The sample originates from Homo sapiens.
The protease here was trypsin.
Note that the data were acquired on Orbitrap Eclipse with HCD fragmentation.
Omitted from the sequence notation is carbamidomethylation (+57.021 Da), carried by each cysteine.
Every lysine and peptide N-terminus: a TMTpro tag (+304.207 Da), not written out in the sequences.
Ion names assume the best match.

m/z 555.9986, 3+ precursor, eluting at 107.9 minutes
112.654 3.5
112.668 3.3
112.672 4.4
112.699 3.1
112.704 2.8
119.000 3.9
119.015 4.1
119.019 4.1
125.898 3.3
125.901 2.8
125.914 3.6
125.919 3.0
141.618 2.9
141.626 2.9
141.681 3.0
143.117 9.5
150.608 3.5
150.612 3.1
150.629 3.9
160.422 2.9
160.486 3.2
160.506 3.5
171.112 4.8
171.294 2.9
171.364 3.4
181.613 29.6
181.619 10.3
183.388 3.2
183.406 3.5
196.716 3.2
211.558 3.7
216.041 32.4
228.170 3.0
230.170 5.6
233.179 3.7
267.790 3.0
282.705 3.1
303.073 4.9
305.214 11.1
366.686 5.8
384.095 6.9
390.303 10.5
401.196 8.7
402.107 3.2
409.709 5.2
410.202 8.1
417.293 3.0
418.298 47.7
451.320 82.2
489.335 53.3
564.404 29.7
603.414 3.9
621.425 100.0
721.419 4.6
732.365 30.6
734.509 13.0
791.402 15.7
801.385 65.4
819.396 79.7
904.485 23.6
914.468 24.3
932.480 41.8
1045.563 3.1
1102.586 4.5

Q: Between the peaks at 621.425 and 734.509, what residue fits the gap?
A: The difference is 113.084, which corresponds to leucine or isoleucine (L/I), residue mass 113.084.

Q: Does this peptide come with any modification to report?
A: Yes, it carries phosphorylation on Y3.

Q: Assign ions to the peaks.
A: y1 (451.320), y2 (564.404), y2^2+ (282.705), y3 (621.425), y4 (734.509), b1 (418.298), b2 (489.335), b3 (732.365), b4 (819.396), b5 (932.480), b6 (1045.563), b7 (1102.586), y3-18 (603.414), b4-18 (801.385), b5-18 (914.468), a1 (390.303), a4 (791.402), a5 (904.485), internal LG-28 (143.117), internal LG (171.112), internal AY[Phospho]S-18 (384.095), internal AY[Phospho]S (402.107), immonium Y(ph) (216.041), tag ion (305.214)

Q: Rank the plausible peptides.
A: IAY[Phospho]SLLGLK, 99%